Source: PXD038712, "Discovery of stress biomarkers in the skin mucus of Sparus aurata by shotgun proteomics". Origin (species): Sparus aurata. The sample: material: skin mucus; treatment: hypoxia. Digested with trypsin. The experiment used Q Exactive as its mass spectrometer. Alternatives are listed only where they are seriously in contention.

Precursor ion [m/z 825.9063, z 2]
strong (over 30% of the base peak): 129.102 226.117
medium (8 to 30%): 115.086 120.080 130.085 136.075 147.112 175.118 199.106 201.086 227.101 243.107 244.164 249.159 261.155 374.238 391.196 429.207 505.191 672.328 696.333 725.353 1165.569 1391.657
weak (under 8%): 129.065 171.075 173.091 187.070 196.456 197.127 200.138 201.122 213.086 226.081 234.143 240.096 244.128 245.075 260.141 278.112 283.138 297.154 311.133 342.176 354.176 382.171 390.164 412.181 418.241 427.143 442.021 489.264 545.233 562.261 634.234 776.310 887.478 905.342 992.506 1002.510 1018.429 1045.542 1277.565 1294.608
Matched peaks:
129.102: y1-18
130.085: y1-17
136.075: imm(Y)
147.112: y1
244.128: y2-17
260.141: b2
261.155: y2
374.238: y3
390.164: int(PEY)
505.191: int(PEYD)
634.234: int(PEYDE)
696.333: y12^2
887.478: y8
1002.510: y9
1165.569: y10
1277.565: b11
1294.608: y11
1391.657: y12
Proposed sequence: MKPEYDEAAEILNK
Certainty: 0.99
Alternatives: none close
Precursor mass error: +0.6 ppm
Intensity explained: 43%
Bond coverage: 8 of 13
Precursor neutral mass: 1649.798 Da
Order taken from the database: M1-K2, E7-I11